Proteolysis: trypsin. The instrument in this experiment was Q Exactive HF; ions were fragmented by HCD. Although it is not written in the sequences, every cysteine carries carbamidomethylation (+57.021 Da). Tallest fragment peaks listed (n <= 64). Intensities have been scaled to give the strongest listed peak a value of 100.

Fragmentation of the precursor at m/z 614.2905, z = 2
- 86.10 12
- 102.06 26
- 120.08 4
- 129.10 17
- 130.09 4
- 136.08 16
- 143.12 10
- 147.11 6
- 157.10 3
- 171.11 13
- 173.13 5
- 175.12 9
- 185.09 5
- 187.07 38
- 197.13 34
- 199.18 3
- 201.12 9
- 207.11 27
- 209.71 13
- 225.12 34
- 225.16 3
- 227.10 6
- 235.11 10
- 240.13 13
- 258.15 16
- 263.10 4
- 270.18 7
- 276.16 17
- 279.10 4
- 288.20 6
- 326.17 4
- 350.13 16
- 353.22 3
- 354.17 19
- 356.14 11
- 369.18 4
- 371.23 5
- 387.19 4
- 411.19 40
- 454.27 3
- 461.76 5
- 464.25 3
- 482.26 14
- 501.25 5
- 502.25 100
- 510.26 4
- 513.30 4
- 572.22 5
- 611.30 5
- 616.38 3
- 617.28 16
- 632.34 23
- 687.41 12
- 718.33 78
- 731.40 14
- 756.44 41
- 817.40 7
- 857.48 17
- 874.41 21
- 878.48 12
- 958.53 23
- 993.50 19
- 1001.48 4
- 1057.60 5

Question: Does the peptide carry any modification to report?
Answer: Affirmative: cyclisation to pyroglutamate on the N-terminus.

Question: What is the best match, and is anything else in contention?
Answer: {"(pyro)-QLEGVTDPEEK": "99%"}

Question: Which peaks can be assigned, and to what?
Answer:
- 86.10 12 immonium L/I
- 102.06 26 immonium E
- 120.08 4 ?
- 129.10 17 y1-H2O
- 130.09 4 y1-NH3
- 136.08 16 ?
- 143.12 10 ?
- 147.11 6 y1
- 157.10 3 internal GV
- 171.11 13 ?
- 173.13 5 internal VT-CO
- 175.12 9 ?
- 185.09 5 ?
- 187.07 38 internal EG
- 197.13 34 a2
- 199.18 3 ?
- 201.12 9 internal VT
- 207.11 27 b2-H2O
- 209.71 13 ?
- 225.12 34 b2
- 225.16 3 ?
- 227.10 6 internal PE
- 235.11 10 ?
- 240.13 13 ?
- 258.15 16 y2-H2O
- 263.10 4 ?
- 270.18 7 ?
- 276.16 17 y2
- 279.10 4 ?
- 288.20 6 ?
- 326.17 4 a3
- 350.13 16 ?
- 353.22 3 ?
- 354.17 19 b3
- 356.14 11 internal PEE
- 369.18 4 ?
- 371.23 5 ?
- 387.19 4 y3-H2O
- 411.19 40 b4
- 454.27 3 ?
- 461.76 5 ?
- 464.25 3 ?
- 482.26 14 a5
- 501.25 5 ?
- 502.25 100 y4
- 510.26 4 b5
- 513.30 4 ?
- 572.22 5 ?
- 611.30 5 b6
- 616.38 3 ?
- 617.28 16 y5
- 632.34 23 ?
- 687.41 12 ?
- 718.33 78 y6
- 731.40 14 ?
- 756.44 41 ?
- 817.40 7 y7
- 857.48 17 ?
- 874.41 21 y8
- 878.48 12 ?
- 958.53 23 ?
- 993.50 19 ?
- 1001.48 4 ?
- 1057.60 5 ?
Likely also present: AYDFVSQELR [z=2] - 175.12 = y1; 235.11 = b2; 288.20 = y2; 350.13 = b3; 632.34 = y5; 731.40 = y6; 878.48 = y7; 993.50 = y8